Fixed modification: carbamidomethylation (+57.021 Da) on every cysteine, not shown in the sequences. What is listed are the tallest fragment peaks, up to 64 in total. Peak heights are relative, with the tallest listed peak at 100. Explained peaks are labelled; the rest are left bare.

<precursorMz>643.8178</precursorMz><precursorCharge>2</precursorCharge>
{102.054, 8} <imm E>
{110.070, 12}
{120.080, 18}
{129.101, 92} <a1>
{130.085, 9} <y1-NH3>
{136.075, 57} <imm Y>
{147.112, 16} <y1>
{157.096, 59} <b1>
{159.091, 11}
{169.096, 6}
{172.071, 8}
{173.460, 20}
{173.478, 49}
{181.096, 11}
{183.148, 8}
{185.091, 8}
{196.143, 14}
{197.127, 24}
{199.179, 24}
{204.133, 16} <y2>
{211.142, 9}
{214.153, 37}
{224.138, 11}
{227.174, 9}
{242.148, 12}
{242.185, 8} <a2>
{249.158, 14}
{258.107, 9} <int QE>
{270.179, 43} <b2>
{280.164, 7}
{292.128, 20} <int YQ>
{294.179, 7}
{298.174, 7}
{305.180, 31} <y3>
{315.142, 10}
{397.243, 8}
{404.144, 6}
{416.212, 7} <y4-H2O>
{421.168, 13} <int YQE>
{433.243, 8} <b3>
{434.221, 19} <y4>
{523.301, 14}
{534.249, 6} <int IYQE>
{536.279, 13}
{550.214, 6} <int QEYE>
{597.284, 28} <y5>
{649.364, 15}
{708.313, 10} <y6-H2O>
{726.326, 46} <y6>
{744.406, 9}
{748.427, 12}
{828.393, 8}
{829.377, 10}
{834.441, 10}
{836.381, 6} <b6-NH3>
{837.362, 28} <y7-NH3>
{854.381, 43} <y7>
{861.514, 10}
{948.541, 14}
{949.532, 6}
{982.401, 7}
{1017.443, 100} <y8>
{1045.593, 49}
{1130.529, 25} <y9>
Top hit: (carb)-LIYQEYETGK
How sure: 90%
Not ruled out: none close
Modifications: carbamylation on the N-terminus; Molecular formula: C58H87N13O20; Theoretical neutral mass: 1285.6190 Da; Precursor error: +1.6 ppm; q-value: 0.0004; Precursor neutral mass: 1285.621 Da; Residues whose order the peaks leave open: none

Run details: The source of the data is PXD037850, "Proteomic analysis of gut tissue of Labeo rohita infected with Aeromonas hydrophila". This one is from Labeo rohita. SDS lysis, FASP trypsin digestion, C18 tip cleanup; 1 ug peptides on Easy-nLC 1200 with Orbitrap Fusion, 120 min gradient, DDA, label-free quantification. Recorded for this sample: material: intestine tissue; treatment: vehicle (PBS injection); time: 48 hours post infection. Digestion: trypsin. Spectra from Orbitrap Fusion, fragmentation method HCD.